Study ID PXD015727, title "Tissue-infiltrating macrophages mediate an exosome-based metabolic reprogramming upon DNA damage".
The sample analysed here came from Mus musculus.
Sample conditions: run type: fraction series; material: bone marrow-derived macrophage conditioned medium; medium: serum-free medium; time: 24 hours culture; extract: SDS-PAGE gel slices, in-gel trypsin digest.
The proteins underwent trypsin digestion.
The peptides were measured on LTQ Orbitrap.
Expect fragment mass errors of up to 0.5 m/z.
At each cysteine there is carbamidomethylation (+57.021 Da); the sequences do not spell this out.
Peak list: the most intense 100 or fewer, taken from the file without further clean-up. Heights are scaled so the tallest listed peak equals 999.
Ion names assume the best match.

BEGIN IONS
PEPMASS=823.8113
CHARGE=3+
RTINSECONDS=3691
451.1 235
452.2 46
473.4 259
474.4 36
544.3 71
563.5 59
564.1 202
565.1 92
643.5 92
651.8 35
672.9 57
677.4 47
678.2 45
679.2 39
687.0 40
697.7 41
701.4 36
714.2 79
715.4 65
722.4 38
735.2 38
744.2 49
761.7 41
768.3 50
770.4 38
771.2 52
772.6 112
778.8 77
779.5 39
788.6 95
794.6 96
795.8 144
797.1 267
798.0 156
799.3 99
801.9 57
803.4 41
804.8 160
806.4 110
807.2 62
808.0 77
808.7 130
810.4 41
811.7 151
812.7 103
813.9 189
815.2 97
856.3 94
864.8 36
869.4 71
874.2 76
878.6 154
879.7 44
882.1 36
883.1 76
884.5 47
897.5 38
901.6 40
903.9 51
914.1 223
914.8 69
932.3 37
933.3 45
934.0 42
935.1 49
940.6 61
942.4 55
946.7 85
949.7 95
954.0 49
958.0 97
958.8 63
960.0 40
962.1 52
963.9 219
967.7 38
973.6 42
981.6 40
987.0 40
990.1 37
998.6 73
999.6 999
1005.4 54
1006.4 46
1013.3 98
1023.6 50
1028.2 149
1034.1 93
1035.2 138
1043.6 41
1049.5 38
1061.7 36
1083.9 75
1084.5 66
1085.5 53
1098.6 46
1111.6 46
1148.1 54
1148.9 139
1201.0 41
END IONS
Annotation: 473.4 [y4], 544.3 [y5 +A], 643.5 [y6 +V], 772.6 [b13^2+], 878.6 [b15^2+ +VL], 963.9 [b17^2+ +AV], 474.4 [y4 M+1]
Possible sequences: {"LRKLDELQEFSAIVLAVAGLQR": 0.90}
Molecular formula: C111H189N31O32
Calculated monoisotopic mass: 2468.4115 Da
Error: +0.2 ppm
Matched intensity: 11%
Cleavages seen: 5 of 21
Protein match: Porphobilinogen deaminase (Hmbs, P22907)
Observed mass: 2468.412 Da
Stretches of unproven order: L1-I13, V14-L15, G19-R22